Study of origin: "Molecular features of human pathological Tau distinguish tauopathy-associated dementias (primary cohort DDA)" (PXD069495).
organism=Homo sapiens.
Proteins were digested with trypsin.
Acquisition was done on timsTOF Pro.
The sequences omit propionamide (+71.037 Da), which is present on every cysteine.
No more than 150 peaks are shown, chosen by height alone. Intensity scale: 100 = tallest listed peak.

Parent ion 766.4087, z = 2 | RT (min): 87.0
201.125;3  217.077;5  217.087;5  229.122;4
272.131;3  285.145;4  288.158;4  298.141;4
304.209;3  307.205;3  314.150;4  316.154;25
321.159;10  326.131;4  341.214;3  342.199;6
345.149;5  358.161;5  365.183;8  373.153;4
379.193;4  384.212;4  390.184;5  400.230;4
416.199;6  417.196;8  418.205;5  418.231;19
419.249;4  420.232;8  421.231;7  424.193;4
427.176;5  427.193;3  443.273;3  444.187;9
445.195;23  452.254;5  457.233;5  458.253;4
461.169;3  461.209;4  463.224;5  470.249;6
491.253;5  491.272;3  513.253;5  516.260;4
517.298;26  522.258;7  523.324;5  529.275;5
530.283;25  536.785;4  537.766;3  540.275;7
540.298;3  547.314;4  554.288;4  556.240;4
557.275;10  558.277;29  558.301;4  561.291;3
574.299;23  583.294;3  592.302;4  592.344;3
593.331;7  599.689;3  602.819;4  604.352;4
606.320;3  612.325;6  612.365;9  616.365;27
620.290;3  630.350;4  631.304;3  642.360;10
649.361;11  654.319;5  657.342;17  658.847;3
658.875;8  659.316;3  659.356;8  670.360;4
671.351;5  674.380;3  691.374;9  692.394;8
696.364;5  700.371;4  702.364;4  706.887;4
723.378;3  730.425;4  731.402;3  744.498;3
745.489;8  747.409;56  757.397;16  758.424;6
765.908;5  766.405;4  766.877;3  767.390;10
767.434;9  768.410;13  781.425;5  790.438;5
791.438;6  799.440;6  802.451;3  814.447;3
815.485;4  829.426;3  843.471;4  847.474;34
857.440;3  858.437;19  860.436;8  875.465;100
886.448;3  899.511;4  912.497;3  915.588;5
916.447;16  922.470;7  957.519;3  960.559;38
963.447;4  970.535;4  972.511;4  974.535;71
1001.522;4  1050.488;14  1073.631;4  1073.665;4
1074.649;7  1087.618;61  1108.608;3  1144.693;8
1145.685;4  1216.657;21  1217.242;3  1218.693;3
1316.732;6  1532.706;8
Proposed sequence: SLEDLVSLFMIHK - tentative, 55%; or SLDELVSLFMIHK - speculative, 5%
Observed mass: 1530.803 Da
Peak identities (first sequence):
201.13 → b2
417.20 → a4
427.18 → b4-H2O
445.20 → b4
540.28 → b5-H2O
558.28 → b5
593.33 → y10-NH3++
657.34 → b6
757.40 → parent-H2O++
766.41 → parent++
857.44 → b8
858.44 → y7-NH3
875.47 → y7
957.52 → y8-NH3
974.54 → y8
1087.62 → y9